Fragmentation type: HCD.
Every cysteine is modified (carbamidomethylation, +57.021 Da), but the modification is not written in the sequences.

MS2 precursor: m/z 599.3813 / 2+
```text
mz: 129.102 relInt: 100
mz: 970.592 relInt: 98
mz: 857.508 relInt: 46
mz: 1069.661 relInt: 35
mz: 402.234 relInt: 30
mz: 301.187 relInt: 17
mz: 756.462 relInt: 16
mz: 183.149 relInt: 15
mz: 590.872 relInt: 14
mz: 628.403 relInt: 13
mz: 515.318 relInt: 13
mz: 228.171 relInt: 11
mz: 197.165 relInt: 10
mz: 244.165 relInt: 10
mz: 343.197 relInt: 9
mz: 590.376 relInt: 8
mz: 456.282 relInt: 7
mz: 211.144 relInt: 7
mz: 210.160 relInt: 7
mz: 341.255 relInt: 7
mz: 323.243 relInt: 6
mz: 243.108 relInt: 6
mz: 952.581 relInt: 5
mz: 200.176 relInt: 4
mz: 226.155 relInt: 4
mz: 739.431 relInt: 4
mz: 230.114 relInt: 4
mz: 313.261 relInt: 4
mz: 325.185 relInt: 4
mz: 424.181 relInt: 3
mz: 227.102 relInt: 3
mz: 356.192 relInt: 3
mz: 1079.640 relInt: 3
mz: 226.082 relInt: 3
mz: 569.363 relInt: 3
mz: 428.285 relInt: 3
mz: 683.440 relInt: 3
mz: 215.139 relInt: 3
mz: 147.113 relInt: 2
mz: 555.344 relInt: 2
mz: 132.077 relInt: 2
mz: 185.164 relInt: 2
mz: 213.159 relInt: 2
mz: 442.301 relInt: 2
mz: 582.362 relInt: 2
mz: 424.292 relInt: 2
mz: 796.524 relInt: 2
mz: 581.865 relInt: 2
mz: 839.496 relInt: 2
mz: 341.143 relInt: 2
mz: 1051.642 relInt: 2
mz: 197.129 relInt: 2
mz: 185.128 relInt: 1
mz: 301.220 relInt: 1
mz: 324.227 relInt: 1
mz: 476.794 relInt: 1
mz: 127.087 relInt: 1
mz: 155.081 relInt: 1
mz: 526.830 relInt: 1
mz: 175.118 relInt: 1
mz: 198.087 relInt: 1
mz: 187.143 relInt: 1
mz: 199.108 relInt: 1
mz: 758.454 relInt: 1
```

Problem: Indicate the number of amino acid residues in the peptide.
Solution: Length: 11 residues.

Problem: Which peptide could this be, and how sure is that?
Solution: KVLTQLITGPK - 99%

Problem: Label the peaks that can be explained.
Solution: 129.102 = y1-H2O, 970.592 = y9, 857.508 = y8, 1069.661 = y10, 402.234 = y4, 301.187 = y3, 756.462 = y7, 590.872 = precursor-NH3++, 628.403 = y6, 515.318 = y5, 228.171 = b2, 244.165 = y2, 343.197 = internal LTQ, 590.376 = precursor-H2O++, 456.282 = internal LTQL, 211.144 = b2-NH3, 210.160 = b2-H2O, 341.255 = b3, 323.243 = b3-H2O, 952.581 = y9-H2O, 200.176 = a2, 226.155 = y2-H2O, 739.431 = y7-NH3, 230.114 = internal TQ, 313.261 = a3, 325.185 = internal LTQ-H2O, 683.440 = b6, 215.139 = internal LT, 147.113 = y1, 185.164 = internal VL-CO, 213.159 = internal VL, 442.301 = b4, 424.292 = b4-H2O, 796.524 = b7, 839.496 = y8-H2O, 1051.642 = b10, 197.129 = internal LT-H2O, 324.227 = b3-NH3, 476.794 = y9-H2O++, 127.087 = internal GP-CO, 155.081 = internal GP, 187.143 = internal LT-CO

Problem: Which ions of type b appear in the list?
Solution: b2, b3, b4, b6, b7 and b10.

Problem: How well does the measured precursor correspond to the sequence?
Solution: Calculated m/z 599.3819 implies an error of -1.0 ppm.

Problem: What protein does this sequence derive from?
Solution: Delta-sarcoglycan (SGCD, Q92629), residues 119 to 129.